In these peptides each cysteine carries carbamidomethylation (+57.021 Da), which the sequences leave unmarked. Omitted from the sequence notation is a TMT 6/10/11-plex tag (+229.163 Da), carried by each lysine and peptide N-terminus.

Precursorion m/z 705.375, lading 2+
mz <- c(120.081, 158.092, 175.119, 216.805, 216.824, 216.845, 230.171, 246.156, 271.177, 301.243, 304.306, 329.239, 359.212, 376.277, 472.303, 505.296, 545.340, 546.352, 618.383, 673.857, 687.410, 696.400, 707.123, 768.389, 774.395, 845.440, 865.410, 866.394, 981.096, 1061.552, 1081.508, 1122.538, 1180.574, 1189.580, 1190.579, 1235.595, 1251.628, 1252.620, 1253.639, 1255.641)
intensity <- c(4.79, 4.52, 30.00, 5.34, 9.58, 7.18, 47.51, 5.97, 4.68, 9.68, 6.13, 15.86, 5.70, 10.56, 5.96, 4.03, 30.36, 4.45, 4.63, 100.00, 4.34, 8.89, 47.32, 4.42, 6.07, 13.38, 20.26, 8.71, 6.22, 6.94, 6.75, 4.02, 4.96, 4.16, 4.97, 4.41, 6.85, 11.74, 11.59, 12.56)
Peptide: VGCFGN[Deamidated]GTVLR
Probability: 70%
Observed mass: 1408.735 Da
Peaks accounted for: 230.171 = whole tag, 545.340 = y(5), 175.119 = y(1), 865.410 = b(6), 329.239 = b(1), 301.243 = a(1), 1081.508 = y(10), 120.081 = Imm-F, 271.177 = y(2)-17, 158.092 = y(1)-17, 1122.538 = b(9)

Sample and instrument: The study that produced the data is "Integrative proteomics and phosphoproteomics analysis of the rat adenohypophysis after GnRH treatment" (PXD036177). Sample source (organism): Rattus norvegicus. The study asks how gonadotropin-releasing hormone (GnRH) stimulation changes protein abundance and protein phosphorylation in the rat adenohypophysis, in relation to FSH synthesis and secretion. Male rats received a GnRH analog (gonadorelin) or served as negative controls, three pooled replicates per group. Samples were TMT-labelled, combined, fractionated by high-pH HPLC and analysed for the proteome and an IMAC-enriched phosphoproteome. Protease used: trypsin. Spectra from Q Exactive HF, fragmentation method HCD.